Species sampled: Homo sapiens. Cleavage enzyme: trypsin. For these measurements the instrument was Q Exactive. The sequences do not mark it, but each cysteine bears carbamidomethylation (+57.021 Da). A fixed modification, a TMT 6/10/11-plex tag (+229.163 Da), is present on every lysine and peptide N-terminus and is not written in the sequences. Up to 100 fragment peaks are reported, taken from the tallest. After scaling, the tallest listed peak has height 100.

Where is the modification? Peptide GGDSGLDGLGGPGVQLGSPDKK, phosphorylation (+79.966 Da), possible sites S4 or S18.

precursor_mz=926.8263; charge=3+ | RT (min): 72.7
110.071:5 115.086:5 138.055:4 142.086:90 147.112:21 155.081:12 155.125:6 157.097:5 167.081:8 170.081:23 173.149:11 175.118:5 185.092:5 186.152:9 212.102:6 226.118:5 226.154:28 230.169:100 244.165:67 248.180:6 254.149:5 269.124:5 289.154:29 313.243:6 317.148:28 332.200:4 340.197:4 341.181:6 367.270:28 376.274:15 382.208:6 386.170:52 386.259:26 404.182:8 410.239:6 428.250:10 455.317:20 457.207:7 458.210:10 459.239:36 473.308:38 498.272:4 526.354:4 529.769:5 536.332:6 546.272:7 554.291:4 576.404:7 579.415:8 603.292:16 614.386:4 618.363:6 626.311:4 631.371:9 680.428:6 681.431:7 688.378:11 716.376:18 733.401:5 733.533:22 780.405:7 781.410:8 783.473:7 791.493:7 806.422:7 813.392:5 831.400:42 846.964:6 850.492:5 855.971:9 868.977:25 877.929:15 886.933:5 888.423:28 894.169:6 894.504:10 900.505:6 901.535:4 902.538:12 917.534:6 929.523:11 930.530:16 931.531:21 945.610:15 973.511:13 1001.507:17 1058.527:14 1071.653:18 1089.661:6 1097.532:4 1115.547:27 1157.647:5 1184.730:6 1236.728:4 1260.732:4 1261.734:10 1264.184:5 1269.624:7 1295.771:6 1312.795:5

S18 accounts for b7 at 831.400, b8 at 888.423 and b11 at 1115.547, which S4 cannot do. So it is S18: GGDSGLDGLGGPGVQLGS[+79.9663]PDKK.

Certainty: high
Fragment assignments: 212.102 is GGP internal; 230.169 is cleaved tag; 254.149 is PGV internal; 269.124 is GGPG internal; 367.270 is y2^2; 376.274 is y1; 382.208 is PGVQ internal; 459.239 is b3; 473.308 is y4^2; 536.332 is y6-H3PO4^2; 546.272 is b4; 603.292 is b5; 688.378 is a6; 716.376 is b6; 733.533 is y2; 783.473 is y11-H3PO4^2; 813.392 is b7-H2O; 831.400 is b7; 888.423 is b8; 894.169 is prec-H3PO4^3; 894.504 is prec-H3PO4^3+i; 945.610 is y4; 973.511 is a9; 1001.507 is b9; 1058.527 is b10; 1071.653 is y6-H3PO4; 1097.532 is b11-H2O; 1115.547 is b11; 1184.730 is y7-H3PO4; 1269.624 is b13; 1312.795 is y8-H3PO4